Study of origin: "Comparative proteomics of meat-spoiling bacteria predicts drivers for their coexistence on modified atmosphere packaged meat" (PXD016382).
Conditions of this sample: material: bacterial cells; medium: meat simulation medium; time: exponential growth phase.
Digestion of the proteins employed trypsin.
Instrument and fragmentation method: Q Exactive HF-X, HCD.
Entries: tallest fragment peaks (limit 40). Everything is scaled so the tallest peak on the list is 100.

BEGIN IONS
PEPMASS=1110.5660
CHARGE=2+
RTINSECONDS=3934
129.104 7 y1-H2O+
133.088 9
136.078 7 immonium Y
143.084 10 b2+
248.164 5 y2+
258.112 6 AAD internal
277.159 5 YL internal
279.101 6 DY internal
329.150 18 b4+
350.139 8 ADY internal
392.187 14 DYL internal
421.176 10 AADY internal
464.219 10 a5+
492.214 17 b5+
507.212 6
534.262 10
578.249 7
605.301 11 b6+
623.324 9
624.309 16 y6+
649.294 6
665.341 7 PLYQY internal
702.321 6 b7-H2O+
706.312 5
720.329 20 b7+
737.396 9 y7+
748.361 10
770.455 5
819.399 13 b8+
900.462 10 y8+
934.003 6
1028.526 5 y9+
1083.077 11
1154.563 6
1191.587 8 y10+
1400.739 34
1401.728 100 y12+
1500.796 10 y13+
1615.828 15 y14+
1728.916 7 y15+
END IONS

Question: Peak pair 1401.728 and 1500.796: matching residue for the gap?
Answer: The gap is 99.068, which matches valine (V), residue mass 99.068.

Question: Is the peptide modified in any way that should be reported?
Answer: Yes, it has deamidation on N18.

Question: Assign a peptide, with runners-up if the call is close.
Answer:
1. AAADYLDVPLYQYLGGFN[Deamidated]TK 90%

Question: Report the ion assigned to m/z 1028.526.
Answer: The signal at m/z 1028.526 corresponds to y9+, namely the last 9 residues (QYLGGFNTK), charge 1+.

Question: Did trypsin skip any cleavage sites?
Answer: No, none.

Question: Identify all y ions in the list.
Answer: y2, y6, y7, y8, y9, y10, y12, y13, y14 and y15.